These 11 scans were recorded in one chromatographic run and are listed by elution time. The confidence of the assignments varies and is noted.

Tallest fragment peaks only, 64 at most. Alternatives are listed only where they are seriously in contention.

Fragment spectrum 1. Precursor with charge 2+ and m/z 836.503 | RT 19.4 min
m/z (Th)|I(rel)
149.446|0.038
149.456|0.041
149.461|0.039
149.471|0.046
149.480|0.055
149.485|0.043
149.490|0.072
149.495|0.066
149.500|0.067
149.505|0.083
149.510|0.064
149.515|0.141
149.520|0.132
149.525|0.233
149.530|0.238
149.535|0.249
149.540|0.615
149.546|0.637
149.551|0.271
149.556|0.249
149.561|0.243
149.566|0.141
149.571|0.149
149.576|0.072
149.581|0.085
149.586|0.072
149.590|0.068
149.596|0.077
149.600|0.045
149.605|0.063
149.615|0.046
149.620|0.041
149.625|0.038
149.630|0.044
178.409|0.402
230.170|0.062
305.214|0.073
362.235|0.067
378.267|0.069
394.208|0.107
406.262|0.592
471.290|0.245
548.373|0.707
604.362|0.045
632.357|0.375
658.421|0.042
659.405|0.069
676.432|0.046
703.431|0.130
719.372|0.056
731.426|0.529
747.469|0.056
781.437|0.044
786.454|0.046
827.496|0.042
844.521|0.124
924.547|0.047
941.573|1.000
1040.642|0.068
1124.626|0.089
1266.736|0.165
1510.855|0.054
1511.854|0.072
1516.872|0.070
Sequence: [TMTpro]-TPEVPPAQPK[TMTpro]
Est. probability: 0.99
Close rivals: nothing close
Modifications: a TMTpro tag on the N-terminus and a TMTpro tag on K10 | Molecular formula: C64[13C]14H128N14[15N]4O21 | Share of listed intensity explained: 46%
Labelled peaks:
y6	941.573
y2	548.373
b1	406.262
b4	731.426
b3	632.357
y6^2	471.290
y9	1266.736
a4	703.431
y5	844.521
internal-PPAQ	394.208
b8	1124.626
intact tag	305.214
a1	378.267
y3-NH3	659.405
y7	1040.642
y4	747.469
y6-NH3	924.547
y3	676.432
a3	604.362
y3-H2O	658.421
precursor-H2O^2	827.496

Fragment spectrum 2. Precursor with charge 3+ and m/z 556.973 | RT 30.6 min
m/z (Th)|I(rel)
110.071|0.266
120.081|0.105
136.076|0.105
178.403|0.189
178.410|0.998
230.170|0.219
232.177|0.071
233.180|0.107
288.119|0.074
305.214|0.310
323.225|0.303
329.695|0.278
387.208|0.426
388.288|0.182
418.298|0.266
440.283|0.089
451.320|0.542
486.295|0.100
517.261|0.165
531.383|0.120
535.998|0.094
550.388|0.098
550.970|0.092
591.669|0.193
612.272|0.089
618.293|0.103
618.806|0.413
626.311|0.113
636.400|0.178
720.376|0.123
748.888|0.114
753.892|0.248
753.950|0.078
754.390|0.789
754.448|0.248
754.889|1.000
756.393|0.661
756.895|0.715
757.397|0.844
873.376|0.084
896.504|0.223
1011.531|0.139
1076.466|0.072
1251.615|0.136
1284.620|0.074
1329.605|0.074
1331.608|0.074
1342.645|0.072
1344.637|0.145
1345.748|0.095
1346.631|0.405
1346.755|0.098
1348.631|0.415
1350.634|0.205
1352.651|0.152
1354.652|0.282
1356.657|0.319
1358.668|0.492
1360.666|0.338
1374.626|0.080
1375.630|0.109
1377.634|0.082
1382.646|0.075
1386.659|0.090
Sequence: [TMTpro]-ILYSDDGQK[TMTpro] plus a sodium ion in place of a proton (+21.982 Da), site not determined
Est. probability: 0.90
Close rivals: nothing close
Labelled peaks:
y1	451.320
y4^2	387.208
intact tag	305.214
b1	418.298
b5	896.504
y3	636.400
y8	1251.615
b2	531.383
y8^2	626.311
Imm-Y	136.076
precursor-H2O^3	550.970

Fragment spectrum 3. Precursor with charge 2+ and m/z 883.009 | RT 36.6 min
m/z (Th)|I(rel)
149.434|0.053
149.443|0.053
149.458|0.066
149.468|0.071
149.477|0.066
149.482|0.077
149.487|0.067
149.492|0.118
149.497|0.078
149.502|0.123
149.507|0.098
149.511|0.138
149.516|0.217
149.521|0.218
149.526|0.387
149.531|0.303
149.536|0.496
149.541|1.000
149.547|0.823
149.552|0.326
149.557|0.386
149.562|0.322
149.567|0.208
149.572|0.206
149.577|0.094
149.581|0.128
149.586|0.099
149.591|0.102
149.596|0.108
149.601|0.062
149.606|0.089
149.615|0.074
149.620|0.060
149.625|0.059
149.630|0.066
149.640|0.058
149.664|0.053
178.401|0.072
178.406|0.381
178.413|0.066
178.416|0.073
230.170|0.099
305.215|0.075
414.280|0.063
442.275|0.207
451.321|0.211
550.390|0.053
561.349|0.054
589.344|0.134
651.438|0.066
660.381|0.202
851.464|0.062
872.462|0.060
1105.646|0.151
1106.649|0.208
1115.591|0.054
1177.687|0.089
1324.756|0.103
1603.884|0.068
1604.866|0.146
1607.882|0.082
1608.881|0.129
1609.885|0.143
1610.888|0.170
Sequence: [TMTpro]-HFAPDELTVK[TMTpro]
Est. probability: 0.90
Close rivals: nothing close
Modifications: a TMTpro tag on the N-terminus and a TMTpro tag on K10 | Molecular formula: C69[13C]14H131N15[15N]4O22 | Share of listed intensity explained: 15%
Labelled peaks:
y1	451.321
y7 iso1	1106.649
b1	442.275
b3	660.381
y7	1105.646
b2	589.344
intact tag	305.215
y3	651.438
a1	414.280
b5	872.462
a2	561.349
y2	550.390

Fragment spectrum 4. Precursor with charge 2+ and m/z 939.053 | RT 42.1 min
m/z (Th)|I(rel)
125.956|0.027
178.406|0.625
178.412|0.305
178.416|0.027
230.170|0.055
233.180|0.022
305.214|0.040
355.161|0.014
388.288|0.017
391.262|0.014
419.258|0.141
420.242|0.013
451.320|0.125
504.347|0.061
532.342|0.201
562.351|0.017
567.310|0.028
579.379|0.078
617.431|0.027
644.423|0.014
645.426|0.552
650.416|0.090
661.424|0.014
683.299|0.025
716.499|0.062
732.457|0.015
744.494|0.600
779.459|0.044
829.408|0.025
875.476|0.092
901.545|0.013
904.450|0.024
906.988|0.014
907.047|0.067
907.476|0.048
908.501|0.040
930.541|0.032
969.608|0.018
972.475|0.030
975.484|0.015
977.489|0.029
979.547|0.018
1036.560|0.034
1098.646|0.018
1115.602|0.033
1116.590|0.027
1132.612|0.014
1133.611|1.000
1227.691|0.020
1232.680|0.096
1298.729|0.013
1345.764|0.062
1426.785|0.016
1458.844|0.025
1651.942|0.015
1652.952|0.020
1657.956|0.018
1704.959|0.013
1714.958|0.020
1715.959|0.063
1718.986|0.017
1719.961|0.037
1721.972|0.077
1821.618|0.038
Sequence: [TMTpro]-NILVPGAEEAQK[TMTpro]
Est. probability: 0.99
Close rivals: nothing close
Modifications: a TMTpro tag on the N-terminus and a TMTpro tag on K12 | Molecular formula: C71[13C]14H143N17[15N]4O25 | Share of listed intensity explained: 66%
Labelled peaks:
y8	1133.611
b4	744.494
b3	645.426
b2	532.342
b1	419.258
y1	451.320
y9	1232.680
y3	650.416
y2	579.379
a4	716.499
y10	1345.764
a2	504.347
y4	779.459
intact tag	305.214
y5	908.501
y7	1036.560
y8-H2O	1115.602
precursor-NH3^2	930.541
y8^2	567.310
y8-NH3	1116.590
a3	617.431
y11	1458.844
b9	1227.691
b7	969.608
b8	1098.646
y6	979.547
y2-NH3	562.351
b11	1426.785
internal-PGAE	355.161
a1	391.262
b10	1298.729

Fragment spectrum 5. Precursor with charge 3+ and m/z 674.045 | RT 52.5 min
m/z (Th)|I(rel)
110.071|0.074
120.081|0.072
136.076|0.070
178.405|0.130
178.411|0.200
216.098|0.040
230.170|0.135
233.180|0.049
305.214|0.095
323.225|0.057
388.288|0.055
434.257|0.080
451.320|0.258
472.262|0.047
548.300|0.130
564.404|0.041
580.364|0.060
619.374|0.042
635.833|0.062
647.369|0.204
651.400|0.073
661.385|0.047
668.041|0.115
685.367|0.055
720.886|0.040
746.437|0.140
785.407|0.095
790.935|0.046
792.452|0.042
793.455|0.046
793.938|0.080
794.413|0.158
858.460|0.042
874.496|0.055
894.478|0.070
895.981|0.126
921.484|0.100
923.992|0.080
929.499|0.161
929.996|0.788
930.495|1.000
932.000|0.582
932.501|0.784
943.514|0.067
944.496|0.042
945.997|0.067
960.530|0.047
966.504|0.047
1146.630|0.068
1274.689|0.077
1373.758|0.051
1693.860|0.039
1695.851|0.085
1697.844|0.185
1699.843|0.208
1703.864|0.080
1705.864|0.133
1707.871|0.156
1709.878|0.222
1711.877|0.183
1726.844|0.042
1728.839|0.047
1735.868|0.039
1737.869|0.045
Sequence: no reliable match

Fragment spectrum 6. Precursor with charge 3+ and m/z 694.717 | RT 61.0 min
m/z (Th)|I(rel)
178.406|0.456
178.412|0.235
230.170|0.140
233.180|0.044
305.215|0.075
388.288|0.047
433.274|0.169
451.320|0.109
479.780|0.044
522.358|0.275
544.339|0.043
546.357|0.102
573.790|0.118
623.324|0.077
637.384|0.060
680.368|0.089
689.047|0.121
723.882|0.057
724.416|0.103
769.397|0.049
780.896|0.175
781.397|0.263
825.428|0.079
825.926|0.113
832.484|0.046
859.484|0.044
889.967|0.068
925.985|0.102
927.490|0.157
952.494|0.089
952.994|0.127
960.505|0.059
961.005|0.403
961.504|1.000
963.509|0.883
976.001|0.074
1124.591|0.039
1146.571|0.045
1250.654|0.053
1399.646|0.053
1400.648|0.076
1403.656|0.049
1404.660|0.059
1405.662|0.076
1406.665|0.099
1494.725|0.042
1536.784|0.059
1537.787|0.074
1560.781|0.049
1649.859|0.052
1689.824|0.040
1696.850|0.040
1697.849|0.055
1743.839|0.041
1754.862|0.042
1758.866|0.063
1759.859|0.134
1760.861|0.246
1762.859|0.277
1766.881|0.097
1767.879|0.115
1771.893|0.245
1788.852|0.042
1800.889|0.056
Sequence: unidentified

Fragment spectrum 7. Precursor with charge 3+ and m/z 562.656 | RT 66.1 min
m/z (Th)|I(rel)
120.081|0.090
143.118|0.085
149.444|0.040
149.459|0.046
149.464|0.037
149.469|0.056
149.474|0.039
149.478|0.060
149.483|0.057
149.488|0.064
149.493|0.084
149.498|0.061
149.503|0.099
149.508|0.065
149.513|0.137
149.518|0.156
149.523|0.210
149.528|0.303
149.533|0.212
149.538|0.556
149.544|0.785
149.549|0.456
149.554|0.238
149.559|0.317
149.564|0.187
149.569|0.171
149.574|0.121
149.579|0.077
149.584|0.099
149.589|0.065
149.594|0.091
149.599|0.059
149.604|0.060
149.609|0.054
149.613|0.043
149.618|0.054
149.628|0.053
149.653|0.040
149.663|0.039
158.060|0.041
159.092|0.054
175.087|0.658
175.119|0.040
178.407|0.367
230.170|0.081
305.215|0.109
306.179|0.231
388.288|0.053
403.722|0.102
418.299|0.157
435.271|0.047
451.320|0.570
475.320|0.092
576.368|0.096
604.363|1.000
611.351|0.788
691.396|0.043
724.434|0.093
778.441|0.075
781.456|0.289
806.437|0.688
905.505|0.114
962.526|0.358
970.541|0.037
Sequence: [TMTpro]-LGEW[Oxidation]VGLC[Carbamidomethyl]K[TMTpro]
Est. probability: 0.90
Close rivals: nothing close
Modifications: a TMTpro tag on the N-terminus, oxidation on W4, carbamidomethylation on C8 and a TMTpro tag on K9 | Molecular formula: C64[13C]14H126N14[15N]4O20S | Share of listed intensity explained: 40%
Labelled peaks:
b3	604.363
y2	611.351
b4	806.437
y1	451.320
b6	962.526
y4	781.456
y2^2	306.179
b1	418.299
b5	905.505
intact tag	305.215
a3	576.368
y3	724.434
b2	475.320
a4	778.441
Imm-W	159.092

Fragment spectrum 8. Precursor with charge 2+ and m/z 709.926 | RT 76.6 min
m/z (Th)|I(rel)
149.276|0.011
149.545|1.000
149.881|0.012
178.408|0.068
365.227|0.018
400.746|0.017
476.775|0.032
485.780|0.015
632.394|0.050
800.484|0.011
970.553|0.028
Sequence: [TMTpro]-VDLPATSVVIT
Est. probability: 0.60
Close rivals: nothing close
Labelled peaks:
b3	632.394
b7-H2O	970.553
b5	800.484

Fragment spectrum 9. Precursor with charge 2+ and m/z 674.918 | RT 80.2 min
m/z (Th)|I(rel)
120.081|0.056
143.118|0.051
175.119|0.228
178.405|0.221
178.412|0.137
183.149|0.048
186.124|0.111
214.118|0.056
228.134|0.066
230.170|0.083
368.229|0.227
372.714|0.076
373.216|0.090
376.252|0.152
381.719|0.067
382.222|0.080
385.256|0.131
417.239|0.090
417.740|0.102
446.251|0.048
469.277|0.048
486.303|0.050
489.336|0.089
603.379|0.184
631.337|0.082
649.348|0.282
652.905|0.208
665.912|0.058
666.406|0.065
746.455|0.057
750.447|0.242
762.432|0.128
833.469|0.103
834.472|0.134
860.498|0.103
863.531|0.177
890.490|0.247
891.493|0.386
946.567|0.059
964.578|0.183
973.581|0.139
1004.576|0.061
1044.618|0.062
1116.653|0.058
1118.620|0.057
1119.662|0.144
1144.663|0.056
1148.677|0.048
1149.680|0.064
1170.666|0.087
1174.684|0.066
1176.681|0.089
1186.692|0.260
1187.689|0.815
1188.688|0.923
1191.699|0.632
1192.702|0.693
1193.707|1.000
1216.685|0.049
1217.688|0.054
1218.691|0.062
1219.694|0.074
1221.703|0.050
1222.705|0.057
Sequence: [TMTpro]-ALNFLTPLR
Est. probability: 0.99
Close rivals: nothing close
Modifications: a TMTpro tag on the N-terminus | Molecular formula: C57[13C]7H106N14[15N]2O15 | Share of listed intensity explained: 21%
Labelled peaks:
b4	750.447
y1	175.119
y3-NH3	368.229
b3	603.379
b6	964.578
b5	863.531
b1	376.252
y8	973.581
y3	385.256
y7	860.498
b2	489.336
precursor-NH3^2	666.406
b6-H2O	946.567
precursor-H2O^2	665.912
y6	746.455
Imm-F	120.081
y4	486.303
y4-NH3	469.277

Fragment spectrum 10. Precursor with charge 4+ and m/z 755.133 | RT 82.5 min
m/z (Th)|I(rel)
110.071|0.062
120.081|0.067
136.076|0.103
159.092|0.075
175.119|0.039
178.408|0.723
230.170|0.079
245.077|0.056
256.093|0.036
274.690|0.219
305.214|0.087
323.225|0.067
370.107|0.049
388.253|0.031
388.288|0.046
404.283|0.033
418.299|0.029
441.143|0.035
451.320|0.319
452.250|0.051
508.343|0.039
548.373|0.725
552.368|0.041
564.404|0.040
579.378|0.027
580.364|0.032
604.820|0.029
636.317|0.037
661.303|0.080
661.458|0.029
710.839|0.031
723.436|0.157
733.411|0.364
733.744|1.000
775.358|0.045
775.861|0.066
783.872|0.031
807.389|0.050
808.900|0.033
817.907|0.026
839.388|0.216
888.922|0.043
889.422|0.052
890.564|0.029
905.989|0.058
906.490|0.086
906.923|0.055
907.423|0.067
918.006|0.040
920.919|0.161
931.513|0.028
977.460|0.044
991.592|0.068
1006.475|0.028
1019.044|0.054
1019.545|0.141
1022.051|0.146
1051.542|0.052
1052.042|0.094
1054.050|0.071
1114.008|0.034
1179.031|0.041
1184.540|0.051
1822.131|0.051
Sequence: [TMTpro]-M[Oxidation]GC[Carbamidomethyl]WSIEHVEQYLGTDELPK[TMTpro] at M+1
Est. probability: 0.99
Close rivals: nothing close
Modifications: a TMTpro tag on the N-terminus, oxidation on M1, carbamidomethylation on C3 and a TMTpro tag on K20 | Molecular formula: C121[13C]14H208N28[15N]4O41S2 | Share of listed intensity explained: 35%
Labelled peaks:
y2	548.373
y1	451.320
y2^2	274.690
b11^2	839.388
b12^2	920.919
Imm-Y	136.076
intact tag	305.214
b8^2	661.303
Imm-W	159.092
b10^2 iso1	775.861
Imm-H	110.071
b1	452.250
b7	1184.540
b10^2	775.358
b13^2	977.460
b16^2	1114.008
b9^2	710.839
y3	661.458

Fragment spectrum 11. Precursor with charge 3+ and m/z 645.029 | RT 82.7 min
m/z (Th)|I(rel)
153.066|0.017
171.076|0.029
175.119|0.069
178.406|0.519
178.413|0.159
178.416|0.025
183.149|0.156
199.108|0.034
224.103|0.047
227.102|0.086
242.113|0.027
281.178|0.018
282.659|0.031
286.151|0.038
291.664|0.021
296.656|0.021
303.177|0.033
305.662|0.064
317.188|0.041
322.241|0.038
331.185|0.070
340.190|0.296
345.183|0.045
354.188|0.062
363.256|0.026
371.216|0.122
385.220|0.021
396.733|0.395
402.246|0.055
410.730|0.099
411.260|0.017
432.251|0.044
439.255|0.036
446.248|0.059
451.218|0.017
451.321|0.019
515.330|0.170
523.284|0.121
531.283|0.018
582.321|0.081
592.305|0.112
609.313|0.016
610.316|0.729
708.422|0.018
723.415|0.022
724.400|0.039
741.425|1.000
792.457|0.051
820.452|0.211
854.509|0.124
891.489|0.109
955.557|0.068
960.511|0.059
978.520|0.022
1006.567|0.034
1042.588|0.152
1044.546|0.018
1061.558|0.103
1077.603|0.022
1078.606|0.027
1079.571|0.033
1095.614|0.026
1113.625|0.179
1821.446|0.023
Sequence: [TMTpro]-W[Dioxidation]SPIASTLPELVQR
Est. probability: 0.90
Close rivals: nothing close
Modifications: a TMTpro tag on the N-terminus and dioxidation on W1 | Molecular formula: C81[13C]7H142N20[15N]2O26 | Share of listed intensity explained: 61%
Labelled peaks:
y6	741.425
b2	610.316
b4	820.452
y10	1113.625
y4	515.330
y9	1042.588
y7	854.509
y6^2	371.216
b1	523.284
b2-H2O	592.305
b5	891.489
b7-H2O	1061.558
internal-PE	227.102
a2	582.321
y1	175.119
y8	955.557
b6-H2O	960.511
y3	402.246
a4	792.457
y6-NH3	724.400
y2-NH3	286.151
internal-PELV	439.255
internal-PE-CO	199.108
y2	303.177
b7	1079.571
y10-H2O	1095.614
b6	978.520
y6-H2O	723.415
y3-NH3	385.220

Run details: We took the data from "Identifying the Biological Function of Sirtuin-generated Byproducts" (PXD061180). The sample was obtained from Homo sapiens. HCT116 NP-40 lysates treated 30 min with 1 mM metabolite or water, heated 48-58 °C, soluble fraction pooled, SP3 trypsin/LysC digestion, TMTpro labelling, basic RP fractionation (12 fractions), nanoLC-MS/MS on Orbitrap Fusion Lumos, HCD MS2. Sample details: strain: HCT116; material: cell lysate; extract: soluble fraction after 48-58 °C heat gradient; multiplexed treatments: water control, O-acetyl-ADP-ribose, ADP-ribose, nicotinamide, NAD, AMP (1 mM each). The enzyme used for digestion was trypsin. The instrument was Orbitrap Fusion Lumos, and the fragmentation method was HCD.